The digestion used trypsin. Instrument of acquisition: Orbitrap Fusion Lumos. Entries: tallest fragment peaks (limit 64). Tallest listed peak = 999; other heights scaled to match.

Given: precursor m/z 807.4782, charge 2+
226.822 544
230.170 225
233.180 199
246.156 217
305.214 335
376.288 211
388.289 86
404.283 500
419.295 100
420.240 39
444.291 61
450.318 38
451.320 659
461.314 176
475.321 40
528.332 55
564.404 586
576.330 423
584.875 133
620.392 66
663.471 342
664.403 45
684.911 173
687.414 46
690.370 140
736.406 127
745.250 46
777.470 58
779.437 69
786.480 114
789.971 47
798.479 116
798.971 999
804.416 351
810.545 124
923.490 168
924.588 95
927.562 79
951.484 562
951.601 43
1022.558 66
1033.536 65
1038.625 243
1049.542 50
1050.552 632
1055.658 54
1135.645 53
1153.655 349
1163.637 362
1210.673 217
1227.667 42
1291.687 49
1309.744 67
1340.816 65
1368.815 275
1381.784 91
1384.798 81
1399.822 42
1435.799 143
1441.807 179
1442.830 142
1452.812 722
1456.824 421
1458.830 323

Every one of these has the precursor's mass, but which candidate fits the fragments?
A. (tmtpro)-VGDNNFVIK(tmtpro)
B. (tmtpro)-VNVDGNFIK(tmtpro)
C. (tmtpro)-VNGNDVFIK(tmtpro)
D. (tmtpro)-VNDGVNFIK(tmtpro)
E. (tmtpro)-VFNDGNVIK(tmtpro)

Choice A, (tmtpro)-VGDNNFVIK(tmtpro).

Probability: 0.99
Interpreted peaks:
451.320 → y1+
564.404 → y2+
663.471 → y3+
810.545 → y4+
924.588 → y5+
1038.625 → y6+
1153.655 → y7+
1210.673 → y8+
404.283 → b1+
576.330 → b3+
690.370 → b4+
804.416 → b5+
951.484 → b6+
1050.552 → b7+
1163.637 → b8+
1135.645 → y7-H2O+
376.288 → a1+
923.490 → a6+
1022.558 → a7+
798.479 → parent-H2O++
798.971 → parent-NH3++
305.214 → intact tag